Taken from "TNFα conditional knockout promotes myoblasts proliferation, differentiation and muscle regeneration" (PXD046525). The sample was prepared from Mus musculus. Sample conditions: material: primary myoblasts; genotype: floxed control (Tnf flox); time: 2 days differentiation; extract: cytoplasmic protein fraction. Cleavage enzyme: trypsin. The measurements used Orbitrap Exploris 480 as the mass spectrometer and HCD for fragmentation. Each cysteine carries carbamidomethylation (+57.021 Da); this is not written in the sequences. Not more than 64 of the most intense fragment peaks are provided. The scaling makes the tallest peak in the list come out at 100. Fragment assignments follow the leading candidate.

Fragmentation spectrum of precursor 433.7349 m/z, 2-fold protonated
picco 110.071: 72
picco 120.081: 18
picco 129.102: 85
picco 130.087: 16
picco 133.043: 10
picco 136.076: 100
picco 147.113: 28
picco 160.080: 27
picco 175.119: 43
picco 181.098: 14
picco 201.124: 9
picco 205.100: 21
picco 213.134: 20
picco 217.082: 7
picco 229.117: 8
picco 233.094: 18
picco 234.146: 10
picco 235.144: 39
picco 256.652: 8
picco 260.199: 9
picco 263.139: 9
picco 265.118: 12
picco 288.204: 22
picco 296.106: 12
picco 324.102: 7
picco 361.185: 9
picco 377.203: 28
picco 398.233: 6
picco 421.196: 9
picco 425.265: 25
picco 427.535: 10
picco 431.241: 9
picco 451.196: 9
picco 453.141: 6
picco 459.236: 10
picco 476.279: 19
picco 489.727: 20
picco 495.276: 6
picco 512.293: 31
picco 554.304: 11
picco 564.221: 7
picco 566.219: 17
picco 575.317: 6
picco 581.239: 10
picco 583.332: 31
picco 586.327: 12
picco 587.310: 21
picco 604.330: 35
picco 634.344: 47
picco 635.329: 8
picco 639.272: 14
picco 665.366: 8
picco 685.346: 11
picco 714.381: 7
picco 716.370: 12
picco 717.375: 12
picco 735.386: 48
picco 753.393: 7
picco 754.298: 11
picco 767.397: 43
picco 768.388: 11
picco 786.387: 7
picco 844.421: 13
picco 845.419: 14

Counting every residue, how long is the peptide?
7 residues.

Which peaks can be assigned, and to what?
* 147.113 = y1
* 377.203 = y3
* 604.330 = y5
* 767.397 = y6
* 263.139 = b2
* 129.102 = y1-H2O
* 130.087 = y1-NH3
* 587.310 = y5-NH3
* 235.144 = a2
* 136.076 = immonium Y

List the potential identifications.
VYQVTEK 0.99
Likely also present: KCYEMASHLR [z=3] - y1 175.119, y2 288.204, y3 425.265, y4 512.293, b4 581.239, y5 583.332